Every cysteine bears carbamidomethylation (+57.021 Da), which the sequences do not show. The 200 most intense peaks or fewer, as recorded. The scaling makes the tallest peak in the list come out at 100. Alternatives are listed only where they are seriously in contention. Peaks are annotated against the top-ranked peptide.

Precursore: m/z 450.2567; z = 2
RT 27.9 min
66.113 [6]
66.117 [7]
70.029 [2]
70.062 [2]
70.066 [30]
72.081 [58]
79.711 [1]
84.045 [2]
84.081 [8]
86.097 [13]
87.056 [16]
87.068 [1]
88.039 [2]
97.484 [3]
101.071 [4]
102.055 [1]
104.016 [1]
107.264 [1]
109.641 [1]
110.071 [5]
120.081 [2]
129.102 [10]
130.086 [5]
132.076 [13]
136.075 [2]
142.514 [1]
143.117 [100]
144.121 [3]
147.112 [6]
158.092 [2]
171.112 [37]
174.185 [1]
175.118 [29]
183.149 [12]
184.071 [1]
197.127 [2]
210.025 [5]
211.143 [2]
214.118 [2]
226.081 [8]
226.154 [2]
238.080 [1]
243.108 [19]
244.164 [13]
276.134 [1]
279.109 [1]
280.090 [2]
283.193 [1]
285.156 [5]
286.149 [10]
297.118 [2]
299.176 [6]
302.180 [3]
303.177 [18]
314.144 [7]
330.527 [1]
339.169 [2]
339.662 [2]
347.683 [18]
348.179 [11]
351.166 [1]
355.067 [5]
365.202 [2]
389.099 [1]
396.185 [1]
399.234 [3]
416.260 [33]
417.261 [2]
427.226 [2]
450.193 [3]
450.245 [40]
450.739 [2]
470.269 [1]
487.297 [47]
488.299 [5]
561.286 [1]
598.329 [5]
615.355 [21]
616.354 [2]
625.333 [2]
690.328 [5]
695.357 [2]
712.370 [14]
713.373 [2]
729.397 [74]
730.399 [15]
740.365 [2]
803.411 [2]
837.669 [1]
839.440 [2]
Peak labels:
175.12 → y1
303.18 → y2
416.26 → y3
487.30 → y4
615.36 → y5
729.40 → y6
365.20 → y6^2
171.11 → b2
285.16 → b3
158.09 → y1-NH3
286.15 → y2-NH3
399.23 → y3-NH3
470.27 → y4-NH3
598.33 → y5-NH3
712.37 → y6-NH3
396.19 → b4-NH3
143.12 → a2
214.12 → int. VN
243.11 → int. NQ
314.14 → int. NQA
427.23 → int. NQAI
72.08 → immonium V
84.05 → immonium Q-NH3
86.10 → immonium L/I
87.06 → immonium N
101.07 → immonium Q
144.12 → a2 13C
417.26 → y3 13C
488.30 → y4 13C
616.35 → y5 13C
713.37 → y6-NH3 13C
730.40 → y6 13C
Likeliest peptide: AVNQAIQR [99%]
Formula: C37H66N14O12 | Monoisotopic mass: 898.4985 Da | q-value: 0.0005 | From protein: BBSome complex member BBS2 (Bbs2, Q9CWF6) | Residues: 674-681 | Order not shown by the fragments: A1-V2

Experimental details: The sample was prepared from Mus musculus. Sample conditions: strain: Pkd1 flox/flox; Pax8rtTA; TetOCre; material: primary kidney cell culture; extract: anti-Anks3 immunoprecipitate, 75 kDa gel band. The proteins were cleaved with trypsin. Measurements were performed with Q Exactive Plus as the instrument.